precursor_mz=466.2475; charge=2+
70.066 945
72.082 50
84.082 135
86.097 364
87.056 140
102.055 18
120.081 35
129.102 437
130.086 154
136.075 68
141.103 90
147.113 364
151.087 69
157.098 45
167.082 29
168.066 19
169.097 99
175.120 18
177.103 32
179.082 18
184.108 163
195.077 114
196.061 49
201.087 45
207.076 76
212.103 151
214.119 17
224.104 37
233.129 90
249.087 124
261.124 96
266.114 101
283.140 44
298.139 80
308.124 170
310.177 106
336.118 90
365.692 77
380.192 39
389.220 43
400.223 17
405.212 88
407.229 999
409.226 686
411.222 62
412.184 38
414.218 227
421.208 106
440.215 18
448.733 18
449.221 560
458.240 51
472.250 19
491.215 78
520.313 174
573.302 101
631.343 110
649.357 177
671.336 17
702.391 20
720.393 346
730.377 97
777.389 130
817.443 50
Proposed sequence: NPAELPYK
Posterior probability: 0.99
Calculated mass: 930.4811 Da
Precursor mass error: -0.7 ppm
Share of listed intensity explained: 72%
Backbone bonds with an ion: 7 of 7
Measured neutral mass: 930.480 Da
Peaks accounted for: y1 (147.113), y2 (310.177), y3 (407.229), y4 (520.313), y5 (649.357), y6 (720.393), y7 (817.443), y7²⁺ (409.226), b2 (212.103), b3 (283.140), b4 (412.184), y1-H2O (129.102), y1-NH3 (130.086), y3-H2O (389.220), y5-H2O (631.343), y7-H2O²⁺ (400.223), b2-NH3 (195.077), b3-NH3 (266.114), a1 (87.056), a2 (184.108), internal PA-CO (141.103), internal PA (169.097), internal AE (201.087), internal PY-CO (233.129), internal PY (261.124), internal PAE (298.139), internal PAEL (411.222), internal PAELPY (671.336), immonium P (70.066), immonium K-NH3 (84.082), immonium L/I (86.097), immonium E (102.055), immonium Y (136.075)
Another precursor seems to contribute: GVGFTEAPR (2+), giving b2 (157.098), y1 (175.120), b3 (214.119), y4 (472.250), y5 (573.302), y7 (777.389)

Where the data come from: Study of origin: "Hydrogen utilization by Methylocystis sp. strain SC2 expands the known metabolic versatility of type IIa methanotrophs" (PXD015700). Sample organism: Methylocystis hydrogenophila. Sample details: strain: SC2; material: cells. Digestion enzyme: trypsin. Instrument: Q Exactive.